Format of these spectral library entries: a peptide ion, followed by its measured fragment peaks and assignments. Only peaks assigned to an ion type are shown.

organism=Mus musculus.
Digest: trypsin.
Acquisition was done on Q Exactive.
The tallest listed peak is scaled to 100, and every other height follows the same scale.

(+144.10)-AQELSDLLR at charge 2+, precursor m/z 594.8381
145.108  38 cleaved tag
158.092  12 y1-NH3
175.119  89 y1
188.150  24 a1
199.180  5 int(LL-CO)
216.146  29 b1
227.176  5 int(LL)
258.109  5 int(QE)
271.177  17 y2-NH3
288.203  9 y2
316.151  11 int(LSD)
316.210  7 a2
344.205  20 b2
384.260  6 y3-NH3
401.287  100 y3
429.235  4 int(LSDL)
445.253  13 a3
473.248  51 b3
499.289  4 y4-NH3
516.315  7 y4
558.338  6 a4
585.833  5 parent-H2O^2
586.330  40 b4
603.347  29 y5
645.370  6 a5
655.356  7 b5-H2O
673.365  9 b5
716.431  52 y6
760.398  4 a6
770.379  9 b6-H2O
771.366  7 b6-NH3
788.392  80 b6
827.466  10 y7-H2O
845.474  42 y7
901.475  16 b7
955.521  13 y8-H2O
956.508  27 y8-NH3
973.532  67 y8
Est. probability: 0.99

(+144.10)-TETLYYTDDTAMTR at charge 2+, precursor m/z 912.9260
112.087  9 immonium R-NH3
136.076  18 immonium Y
145.109  49 cleaved tag
158.092  18 y1-NH3
175.119  86 y1
218.161  38 a1
246.157  30 b1
259.140  17 y2-NH3
347.205  10 a2
375.200  37 b2
390.181  13 y3-NH3
407.206  12 y3
458.236  72 b3-H2O
476.247  47 b3
478.243  10 y4
561.338  13 a4
571.322  21 b4-H2O
579.291  100 y5
589.331  37 b4
694.316  38 y6
752.395  15 b5
809.343  10 y7
910.394  20 y8
1073.458  35 y9
1236.525  28 y10
1450.652  18 y12
Est. probability: 0.99